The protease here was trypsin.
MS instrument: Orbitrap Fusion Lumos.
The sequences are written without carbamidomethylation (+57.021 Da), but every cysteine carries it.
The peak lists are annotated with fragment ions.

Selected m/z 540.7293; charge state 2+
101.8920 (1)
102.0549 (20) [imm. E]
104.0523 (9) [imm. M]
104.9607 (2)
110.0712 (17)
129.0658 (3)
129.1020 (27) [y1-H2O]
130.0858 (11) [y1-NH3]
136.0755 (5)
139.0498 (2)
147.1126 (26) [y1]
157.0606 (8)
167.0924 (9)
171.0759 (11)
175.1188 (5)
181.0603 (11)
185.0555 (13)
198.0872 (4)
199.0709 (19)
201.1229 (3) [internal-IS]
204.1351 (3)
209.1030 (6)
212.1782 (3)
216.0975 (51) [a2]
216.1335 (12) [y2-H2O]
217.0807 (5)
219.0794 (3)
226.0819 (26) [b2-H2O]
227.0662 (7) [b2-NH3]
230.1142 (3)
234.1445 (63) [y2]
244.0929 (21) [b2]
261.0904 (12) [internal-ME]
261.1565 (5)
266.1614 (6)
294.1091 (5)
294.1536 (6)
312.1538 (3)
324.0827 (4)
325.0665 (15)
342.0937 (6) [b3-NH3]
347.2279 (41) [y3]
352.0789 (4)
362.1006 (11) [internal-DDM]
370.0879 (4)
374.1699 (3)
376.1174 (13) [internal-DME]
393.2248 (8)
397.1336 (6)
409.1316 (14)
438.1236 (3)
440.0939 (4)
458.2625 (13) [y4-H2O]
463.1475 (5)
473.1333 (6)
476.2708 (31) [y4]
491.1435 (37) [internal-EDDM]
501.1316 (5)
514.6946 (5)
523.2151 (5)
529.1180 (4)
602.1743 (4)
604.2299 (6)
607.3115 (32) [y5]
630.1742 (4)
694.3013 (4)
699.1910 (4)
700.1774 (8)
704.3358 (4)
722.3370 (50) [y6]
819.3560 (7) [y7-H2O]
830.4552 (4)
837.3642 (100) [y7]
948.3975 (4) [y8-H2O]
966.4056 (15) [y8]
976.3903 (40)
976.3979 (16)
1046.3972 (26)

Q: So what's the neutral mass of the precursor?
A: 1079.444 Da, the result of (m/z minus 1.00728) times 2.

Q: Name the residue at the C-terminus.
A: Lysine [K].

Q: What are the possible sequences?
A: {"NEDDMEISK": "firm"}

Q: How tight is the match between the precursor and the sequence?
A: The calculated value is m/z 540.7293, and the resulting error is -0.1 ppm.

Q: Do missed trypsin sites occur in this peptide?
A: Missed sites: 0.